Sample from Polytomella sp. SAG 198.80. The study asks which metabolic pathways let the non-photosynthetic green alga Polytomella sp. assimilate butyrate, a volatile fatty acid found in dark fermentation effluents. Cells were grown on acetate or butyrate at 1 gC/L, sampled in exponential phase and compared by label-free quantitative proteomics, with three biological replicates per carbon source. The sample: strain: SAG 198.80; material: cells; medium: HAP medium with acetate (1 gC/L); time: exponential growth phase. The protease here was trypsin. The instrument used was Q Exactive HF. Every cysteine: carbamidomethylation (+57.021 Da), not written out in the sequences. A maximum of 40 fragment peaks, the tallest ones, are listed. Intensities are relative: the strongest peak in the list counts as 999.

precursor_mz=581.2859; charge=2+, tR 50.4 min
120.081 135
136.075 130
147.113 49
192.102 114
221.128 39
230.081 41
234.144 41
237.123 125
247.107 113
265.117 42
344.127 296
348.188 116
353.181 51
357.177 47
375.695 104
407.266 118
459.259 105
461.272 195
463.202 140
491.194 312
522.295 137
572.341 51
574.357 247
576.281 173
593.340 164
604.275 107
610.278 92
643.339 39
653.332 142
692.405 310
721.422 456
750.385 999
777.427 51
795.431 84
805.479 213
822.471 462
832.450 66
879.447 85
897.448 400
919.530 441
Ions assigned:
* 147.113 = y(1) +K
* 407.266 = y(3) +FL
* 522.295 = y(4) +D
* 653.332 = y(5) +M
* 750.385 = y(6) +P
* 375.695 = y(6)²⁺
* 897.448 = y(7) +F
* 265.117 = b(2) +YT
* 879.447 = y(7)-H2O
* 247.107 = b(2)-H2O
* 237.123 = a(2)
* 344.127 = int PMD
* 491.194 = int FPMD
* 120.081 = immonium F
* 136.075 = immonium Y
Sequence: YTFPMDFLK (almost certain, 99%)
PTMs: none
Elemental formula: C57H80N10O14S
Precursor error: -0.3 ppm
Source protein: GMP phosphodiesterase delta subunit domain-containing protein (PPAR00522_LOCUS244, A0A7S0UIK8)
Neutral mass: 1160.557 Da
Order not fixed by the main ion series: Y1-T2, F7-L8